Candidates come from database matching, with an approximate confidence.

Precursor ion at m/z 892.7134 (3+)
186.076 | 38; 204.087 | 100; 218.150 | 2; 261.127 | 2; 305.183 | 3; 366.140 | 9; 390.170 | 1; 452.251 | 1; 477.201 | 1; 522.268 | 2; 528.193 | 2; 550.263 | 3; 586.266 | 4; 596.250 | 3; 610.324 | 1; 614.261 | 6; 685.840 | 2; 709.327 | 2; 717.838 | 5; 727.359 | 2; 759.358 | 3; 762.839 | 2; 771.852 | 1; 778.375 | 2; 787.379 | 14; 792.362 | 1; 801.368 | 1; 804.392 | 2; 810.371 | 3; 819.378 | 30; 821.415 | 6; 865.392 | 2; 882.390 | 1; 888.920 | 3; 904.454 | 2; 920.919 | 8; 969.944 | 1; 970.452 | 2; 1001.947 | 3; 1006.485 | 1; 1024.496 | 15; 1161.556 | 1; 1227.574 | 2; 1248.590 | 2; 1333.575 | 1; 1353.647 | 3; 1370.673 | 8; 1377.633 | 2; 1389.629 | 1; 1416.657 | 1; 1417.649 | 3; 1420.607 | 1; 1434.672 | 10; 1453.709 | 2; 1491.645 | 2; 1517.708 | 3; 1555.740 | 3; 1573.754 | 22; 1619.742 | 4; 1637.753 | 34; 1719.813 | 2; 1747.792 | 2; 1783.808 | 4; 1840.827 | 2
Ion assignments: [(186.076, "HexNAc-H2O"), (204.087, "HexNAc"), (218.150, "y(2)"), (261.127, "b(2)"), (305.183, "y(3)"), (366.140, "HexHexNAc"), (390.170, "b(3)"), (452.251, "y(4)"), (477.201, "b(4)"), (528.193, "Hex2HexNAc"), (550.263, "b(5)-CH4SO"), (586.266, "a(5)"), (596.250, "b(5)-H2O"), (610.324, "y(6)"), (614.261, "b(5)"), (717.838, "Y0(2+)"), (804.392, "y(8)-NH3"), (819.378, "Y1(2+)"), (821.415, "y(8)"), (920.919, "Y2(2+)"), (1001.947, "Y3(2+)"), (1434.672, "Y0"), (1637.753, "Y1"), (1783.808, "Y1+Fuc"), (1840.827, "Y2")]
Possible sequences: {"IM[Oxidation]ESHPN[Glycan:HexNAc3Hex3Fuc1]GTFSAK": 0.90}
Modifications: oxidation on M2 and an N-glycan of composition HexNAc3Hex3Fuc1 on N7 | Monoisotopic mass: 2675.1154 Da | Precursor mass error: +1.1 ppm | Backbone bonds with an ion: 8 of 12 | Observed mass: 2675.118 Da | Residues whose order the peaks leave open: I1-M2, P6-N7, G8-T9, A12-K13

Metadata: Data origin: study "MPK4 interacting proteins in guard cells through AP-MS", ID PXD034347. Organism of origin: Arabidopsis thaliana. Recorded for this sample: treatment: bait: anti-FLAG immunoprecipitation; extract: anti-FLAG immunoprecipitate. Digestion protease: trypsin. Recorded with HCD fragmentation (instrument: Q Exactive).